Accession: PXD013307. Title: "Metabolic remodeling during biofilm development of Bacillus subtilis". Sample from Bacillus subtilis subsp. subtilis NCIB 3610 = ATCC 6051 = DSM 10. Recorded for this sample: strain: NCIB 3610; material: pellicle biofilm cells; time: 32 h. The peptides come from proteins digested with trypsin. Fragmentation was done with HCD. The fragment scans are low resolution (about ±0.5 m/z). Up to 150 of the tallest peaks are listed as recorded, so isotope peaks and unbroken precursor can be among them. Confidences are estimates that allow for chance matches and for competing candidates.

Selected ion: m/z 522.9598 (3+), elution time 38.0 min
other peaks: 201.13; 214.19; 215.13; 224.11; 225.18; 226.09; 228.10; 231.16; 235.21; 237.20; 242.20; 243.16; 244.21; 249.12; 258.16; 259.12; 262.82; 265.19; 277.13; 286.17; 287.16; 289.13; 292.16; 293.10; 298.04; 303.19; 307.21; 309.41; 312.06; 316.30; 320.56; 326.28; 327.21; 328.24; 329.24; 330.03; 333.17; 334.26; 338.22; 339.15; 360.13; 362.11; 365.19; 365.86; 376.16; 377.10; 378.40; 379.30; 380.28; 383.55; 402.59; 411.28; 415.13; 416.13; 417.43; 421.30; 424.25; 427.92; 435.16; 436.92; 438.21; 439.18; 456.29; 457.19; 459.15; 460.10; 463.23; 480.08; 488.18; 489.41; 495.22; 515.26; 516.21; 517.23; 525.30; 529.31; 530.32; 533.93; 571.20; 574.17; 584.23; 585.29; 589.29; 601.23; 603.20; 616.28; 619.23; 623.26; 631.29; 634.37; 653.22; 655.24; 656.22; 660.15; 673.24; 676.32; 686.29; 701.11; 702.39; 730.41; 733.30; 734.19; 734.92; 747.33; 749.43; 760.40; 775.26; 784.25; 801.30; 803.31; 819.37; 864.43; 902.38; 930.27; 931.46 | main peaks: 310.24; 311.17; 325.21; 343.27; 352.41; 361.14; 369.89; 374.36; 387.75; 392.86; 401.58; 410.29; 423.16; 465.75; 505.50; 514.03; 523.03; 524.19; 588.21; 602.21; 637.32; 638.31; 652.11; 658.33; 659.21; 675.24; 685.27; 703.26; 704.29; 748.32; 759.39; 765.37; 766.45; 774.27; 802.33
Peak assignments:
310.24 y2
423.16 y3
637.32 y5
765.37 y6
864.43 y7
361.14 b3
258.16 b5(2+)
602.21 b6
703.26 b7
802.33 b8
401.58 b8(2+)
465.75 b9(2+)
747.33 y6-H2O
748.32 y6-NH3
584.23 b6-H2O
685.27 b7-H2O
343.27 b7-H2O(2+)
392.86 b8-H2O(2+)
333.17 a3
362.11 b3 13C
603.20 b6 13C
638.31 y5 13C
686.29 b7-H2O 13C
704.29 b7 13C
749.43 y6-NH3 13C
766.45 y6 13C
803.31 b8 13C
Best hit: GFRPGSTVQLTIYK
Probability: 99%
Could also be: none found
Mods: none | Mass error: +0.6 ppm | Intensity explained: 36% | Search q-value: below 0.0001 | Protein: Uncharacterized protein YrpD (yrpD, O05411) | Residues: 126-139 | Measured neutral mass: 1565.858 Da